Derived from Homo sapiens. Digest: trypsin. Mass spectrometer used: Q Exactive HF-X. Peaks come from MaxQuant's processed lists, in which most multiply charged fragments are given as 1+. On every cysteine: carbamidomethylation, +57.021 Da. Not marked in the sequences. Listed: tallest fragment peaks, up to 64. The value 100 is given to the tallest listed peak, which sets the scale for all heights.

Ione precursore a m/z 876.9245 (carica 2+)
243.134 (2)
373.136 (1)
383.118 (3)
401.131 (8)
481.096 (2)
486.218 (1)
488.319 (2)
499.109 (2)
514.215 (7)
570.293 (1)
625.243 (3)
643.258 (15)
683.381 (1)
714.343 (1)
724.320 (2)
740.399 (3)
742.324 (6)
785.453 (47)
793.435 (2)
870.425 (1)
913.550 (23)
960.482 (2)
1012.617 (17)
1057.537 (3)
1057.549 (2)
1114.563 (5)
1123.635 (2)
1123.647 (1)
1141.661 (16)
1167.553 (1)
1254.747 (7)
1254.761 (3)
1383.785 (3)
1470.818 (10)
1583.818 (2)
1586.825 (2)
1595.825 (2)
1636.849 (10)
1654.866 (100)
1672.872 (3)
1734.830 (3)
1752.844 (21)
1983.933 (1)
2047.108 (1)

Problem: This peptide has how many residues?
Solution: 15 residues long.

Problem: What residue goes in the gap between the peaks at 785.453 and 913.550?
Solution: The spacing of 128.097 matches lysine (K), whose residue mass is 128.095.

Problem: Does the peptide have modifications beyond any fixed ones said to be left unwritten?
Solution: Yes. Reportable: phosphorylation on S1.

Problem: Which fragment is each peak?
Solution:
- 488.319: y4
- 785.453: y7
- 913.550: y8
- 1012.617: y9
- 1141.661: y10
- 1254.747: y11
- 1383.785: y12
- 1470.818: y13
- 793.435: y14++
- 499.109: b4
- 1123.647: y10-H2O
- 401.131: b4-H3PO4
- 481.096: b4-H2O
- 514.215: b5-H3PO4
- 643.258: b6-H3PO4
- 742.324: b7-H3PO4
- 870.425: b8-H3PO4
- 1167.553: b11-H3PO4
- 724.320: b13-H2O++
- 1752.844: p
- 243.134: int. EL

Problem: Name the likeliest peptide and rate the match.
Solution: S(ph)DSELEVKPAESLLR (prob. 0.99)